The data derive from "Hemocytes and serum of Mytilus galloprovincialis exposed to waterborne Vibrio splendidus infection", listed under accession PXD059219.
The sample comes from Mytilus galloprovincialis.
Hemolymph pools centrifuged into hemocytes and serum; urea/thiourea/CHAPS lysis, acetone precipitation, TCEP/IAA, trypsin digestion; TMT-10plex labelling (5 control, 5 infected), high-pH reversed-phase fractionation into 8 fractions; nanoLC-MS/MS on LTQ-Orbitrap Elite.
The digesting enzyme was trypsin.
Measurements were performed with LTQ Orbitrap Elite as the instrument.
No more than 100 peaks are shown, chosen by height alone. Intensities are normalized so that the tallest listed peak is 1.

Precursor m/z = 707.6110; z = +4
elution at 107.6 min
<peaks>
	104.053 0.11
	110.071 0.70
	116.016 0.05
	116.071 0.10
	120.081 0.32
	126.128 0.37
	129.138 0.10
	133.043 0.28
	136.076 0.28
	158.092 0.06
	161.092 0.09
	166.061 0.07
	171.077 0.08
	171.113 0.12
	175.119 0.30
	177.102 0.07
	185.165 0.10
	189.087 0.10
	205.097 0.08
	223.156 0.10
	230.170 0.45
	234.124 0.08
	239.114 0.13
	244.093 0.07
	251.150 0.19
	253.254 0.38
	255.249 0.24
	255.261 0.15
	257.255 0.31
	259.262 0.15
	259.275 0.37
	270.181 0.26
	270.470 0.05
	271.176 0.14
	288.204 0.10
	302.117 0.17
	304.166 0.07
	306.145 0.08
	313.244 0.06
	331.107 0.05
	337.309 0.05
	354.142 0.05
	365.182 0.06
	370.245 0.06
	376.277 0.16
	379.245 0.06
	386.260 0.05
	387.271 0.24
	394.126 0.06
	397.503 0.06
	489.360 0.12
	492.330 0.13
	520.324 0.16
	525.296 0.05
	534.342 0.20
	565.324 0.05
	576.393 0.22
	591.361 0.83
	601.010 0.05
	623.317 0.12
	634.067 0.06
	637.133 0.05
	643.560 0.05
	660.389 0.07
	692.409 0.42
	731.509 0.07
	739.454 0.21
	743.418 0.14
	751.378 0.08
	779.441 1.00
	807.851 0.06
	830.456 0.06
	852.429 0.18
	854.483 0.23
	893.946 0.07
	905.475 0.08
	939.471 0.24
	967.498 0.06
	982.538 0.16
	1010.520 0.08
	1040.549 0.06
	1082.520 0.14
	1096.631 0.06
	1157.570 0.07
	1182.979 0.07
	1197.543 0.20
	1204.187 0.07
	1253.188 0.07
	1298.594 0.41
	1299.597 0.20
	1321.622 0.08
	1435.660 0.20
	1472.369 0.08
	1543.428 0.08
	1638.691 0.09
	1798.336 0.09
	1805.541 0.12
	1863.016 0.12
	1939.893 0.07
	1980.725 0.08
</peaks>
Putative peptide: IGVLHTDTETK(+229.16)YDDAC(+57.02)STGFVIR [very high, 99%]
Mods: a TMT 6/10/11-plex tag on K11 and carbamidomethylation on C16; Elemental formula: C120[13C]4H196N31[15N]O41S; Bonds covered: 11 of 22; Measured neutral mass: 2826.415 Da; Stretches of unproven order: I1-G2, L4-H5, T6-A15
Fragment annotation: 175.119 -> y1, 288.204 -> y2, 387.271 -> y3, 534.342 -> y4, 591.361 -> y5, 692.409 -> y6, 779.441 -> y7, 939.471 -> y8, 171.113 -> b2, 270.181 -> b3, 520.324 -> b5, 158.092 -> y1-NH3, 271.176 -> y2-NH3, 370.245 -> y3-NH3, 492.330 -> a5, 304.166 -> int. GFV, 306.145 -> int. TGF, 354.142 -> int. HTD, 394.126 -> int. YDD, 751.378 -> int. K(+229.16)YDD, 110.071 -> immonium H, 120.081 -> immonium F, 133.043 -> immonium C(cam), 136.076 -> immonium Y, 230.170 -> tag ion, 126.128 -> reporter, 129.138 -> reporter